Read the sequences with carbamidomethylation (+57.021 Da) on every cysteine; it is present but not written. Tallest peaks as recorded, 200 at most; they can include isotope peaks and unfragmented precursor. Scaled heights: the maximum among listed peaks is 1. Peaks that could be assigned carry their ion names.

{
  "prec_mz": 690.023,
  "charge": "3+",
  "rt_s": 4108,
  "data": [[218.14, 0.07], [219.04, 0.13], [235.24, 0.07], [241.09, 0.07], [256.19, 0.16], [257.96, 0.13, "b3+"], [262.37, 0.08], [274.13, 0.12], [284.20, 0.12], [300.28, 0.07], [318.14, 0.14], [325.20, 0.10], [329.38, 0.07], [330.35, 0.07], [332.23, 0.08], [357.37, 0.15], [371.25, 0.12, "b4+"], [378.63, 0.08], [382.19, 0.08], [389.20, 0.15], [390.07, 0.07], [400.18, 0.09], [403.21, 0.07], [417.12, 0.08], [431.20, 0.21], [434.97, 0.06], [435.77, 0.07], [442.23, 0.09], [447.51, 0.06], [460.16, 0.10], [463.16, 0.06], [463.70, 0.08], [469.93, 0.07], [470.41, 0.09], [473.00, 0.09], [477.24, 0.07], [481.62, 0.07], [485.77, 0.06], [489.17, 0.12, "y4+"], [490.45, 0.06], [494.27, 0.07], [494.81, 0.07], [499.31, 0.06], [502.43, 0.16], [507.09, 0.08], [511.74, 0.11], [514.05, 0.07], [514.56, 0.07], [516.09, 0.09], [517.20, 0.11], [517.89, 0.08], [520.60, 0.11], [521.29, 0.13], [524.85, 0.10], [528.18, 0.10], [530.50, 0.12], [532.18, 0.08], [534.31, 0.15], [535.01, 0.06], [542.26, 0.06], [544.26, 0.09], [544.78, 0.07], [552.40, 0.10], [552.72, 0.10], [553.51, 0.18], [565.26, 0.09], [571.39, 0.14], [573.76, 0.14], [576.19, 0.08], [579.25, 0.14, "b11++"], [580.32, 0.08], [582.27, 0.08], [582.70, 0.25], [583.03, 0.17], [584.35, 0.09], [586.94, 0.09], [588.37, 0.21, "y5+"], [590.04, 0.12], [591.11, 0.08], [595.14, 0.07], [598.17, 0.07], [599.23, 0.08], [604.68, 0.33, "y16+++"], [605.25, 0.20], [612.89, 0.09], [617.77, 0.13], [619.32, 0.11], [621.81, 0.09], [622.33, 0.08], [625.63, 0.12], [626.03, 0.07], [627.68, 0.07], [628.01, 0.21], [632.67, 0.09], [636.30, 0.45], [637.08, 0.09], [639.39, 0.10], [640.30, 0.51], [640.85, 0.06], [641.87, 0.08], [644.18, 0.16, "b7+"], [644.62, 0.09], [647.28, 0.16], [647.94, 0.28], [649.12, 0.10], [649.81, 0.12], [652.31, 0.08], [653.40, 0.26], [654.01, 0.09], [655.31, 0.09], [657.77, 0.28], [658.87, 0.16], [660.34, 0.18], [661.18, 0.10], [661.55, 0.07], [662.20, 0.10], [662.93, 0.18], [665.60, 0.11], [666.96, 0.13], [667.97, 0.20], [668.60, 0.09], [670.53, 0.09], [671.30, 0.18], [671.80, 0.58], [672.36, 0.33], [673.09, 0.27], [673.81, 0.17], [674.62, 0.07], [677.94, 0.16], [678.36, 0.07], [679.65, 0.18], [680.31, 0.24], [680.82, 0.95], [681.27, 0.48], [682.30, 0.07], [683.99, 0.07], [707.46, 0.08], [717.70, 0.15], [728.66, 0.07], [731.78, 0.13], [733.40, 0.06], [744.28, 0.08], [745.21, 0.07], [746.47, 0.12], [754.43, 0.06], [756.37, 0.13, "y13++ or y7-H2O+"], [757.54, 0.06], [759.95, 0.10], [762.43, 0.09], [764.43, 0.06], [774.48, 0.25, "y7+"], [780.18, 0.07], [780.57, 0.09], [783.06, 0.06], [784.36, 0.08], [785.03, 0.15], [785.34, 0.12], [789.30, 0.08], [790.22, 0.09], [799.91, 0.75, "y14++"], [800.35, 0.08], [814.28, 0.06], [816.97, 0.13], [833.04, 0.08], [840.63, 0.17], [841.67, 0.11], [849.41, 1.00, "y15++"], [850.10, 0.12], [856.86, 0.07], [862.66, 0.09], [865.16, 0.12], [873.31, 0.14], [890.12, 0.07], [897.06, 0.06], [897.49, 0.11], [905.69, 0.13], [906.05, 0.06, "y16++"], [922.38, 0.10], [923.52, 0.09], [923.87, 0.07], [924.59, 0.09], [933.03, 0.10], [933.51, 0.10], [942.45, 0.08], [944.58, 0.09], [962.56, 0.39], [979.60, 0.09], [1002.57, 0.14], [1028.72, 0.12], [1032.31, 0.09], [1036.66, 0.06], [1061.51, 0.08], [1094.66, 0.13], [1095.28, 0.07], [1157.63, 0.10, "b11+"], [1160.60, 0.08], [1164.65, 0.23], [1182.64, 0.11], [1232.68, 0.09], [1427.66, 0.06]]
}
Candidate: ADAIVSSLRDEHSVVLNDK, secure
Modifications: none; Monoisotopic mass: 2067.0596 Da; Explained intensity: 13%; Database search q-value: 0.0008; Protein: Cysteinyl-tRNA ligase anticodon binding domain-containing protein (AB1Y20_005677, A0AB34J786); Organism: Prymnesium parvum; Neutral mass: 2067.047 Da; Stretches of unproven order: A1-A3, L8-E11, S13-V14, L16-K19

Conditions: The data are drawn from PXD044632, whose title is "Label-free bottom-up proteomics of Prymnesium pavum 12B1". Source species: Prymnesium parvum. Sample details: strain: 12B1; material: lyophilized cell pellet; extract: tryptic peptides (urea/SDS lysate). Protease for the digest: trypsin. Peptides were fragmented with CID and the spectra were recorded on Orbitrap Fusion. Expect fragment mass errors of up to 0.5 m/z.